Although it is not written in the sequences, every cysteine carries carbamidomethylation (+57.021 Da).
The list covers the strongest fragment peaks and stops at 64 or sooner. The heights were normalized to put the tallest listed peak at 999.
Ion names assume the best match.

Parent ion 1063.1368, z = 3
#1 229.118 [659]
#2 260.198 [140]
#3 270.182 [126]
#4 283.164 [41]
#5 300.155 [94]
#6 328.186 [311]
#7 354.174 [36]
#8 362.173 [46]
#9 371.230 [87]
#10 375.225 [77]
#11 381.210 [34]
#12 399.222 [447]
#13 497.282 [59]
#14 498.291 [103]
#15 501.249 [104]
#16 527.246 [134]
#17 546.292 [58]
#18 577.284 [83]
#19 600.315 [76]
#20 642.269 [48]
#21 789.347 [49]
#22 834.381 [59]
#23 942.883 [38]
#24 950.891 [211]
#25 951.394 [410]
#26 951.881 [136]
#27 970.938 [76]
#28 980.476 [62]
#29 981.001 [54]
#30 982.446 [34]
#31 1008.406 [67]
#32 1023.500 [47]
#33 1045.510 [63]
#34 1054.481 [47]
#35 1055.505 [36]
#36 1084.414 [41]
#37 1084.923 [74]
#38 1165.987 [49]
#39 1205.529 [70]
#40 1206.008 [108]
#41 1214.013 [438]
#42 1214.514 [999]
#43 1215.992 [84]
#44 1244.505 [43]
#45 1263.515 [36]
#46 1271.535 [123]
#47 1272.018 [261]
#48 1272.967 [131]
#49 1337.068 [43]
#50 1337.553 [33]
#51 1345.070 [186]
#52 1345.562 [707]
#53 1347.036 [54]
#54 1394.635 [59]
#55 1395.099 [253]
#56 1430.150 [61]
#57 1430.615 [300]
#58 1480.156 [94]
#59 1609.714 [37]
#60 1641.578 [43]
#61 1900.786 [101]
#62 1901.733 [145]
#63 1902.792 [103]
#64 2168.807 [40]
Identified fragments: 260.20 y2, 375.23 y3, 577.28 y5, 834.38 y8, 1244.51 y11, 1900.79 y16, 950.89 y16 2+, 1008.41 y17 2+, 1165.99 y20 2+, 1214.51 y21 2+, 1272.02 y22 2+, 1345.56 y23 2+, 1395.10 y24 2+, 1430.62 y25 2+, 1480.16 y26 2+, 229.12 b2, 328.19 b3, 399.22 b4, 498.29 b5, 1206.01 b21 2+, 1263.52 y22-NH3 2+, 381.21 b4-H2O, 371.23 a4, 270.18 int(VAV), 300.16 int(EVA), 362.17 int(VFD), 951.39 y16 2+ 13C
ID: VEVAVFDPN[Deamidated]SLDPNRCESCYGAESDDIK
Confidence: moderate, 80%
Competing matches: another sequence or form (very low, 20%)
Neutral mass: 3186.389 Da

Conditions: Taxonomy: Cricetulus griseus. The sample: strain: CHO-K1 (monoclonal antibody producing); material: cells; medium: SFM-II; treatment: temperature shift to 31 °C. Digestion: trypsin. Spectra from Orbitrap Eclipse, fragmentation method HCD.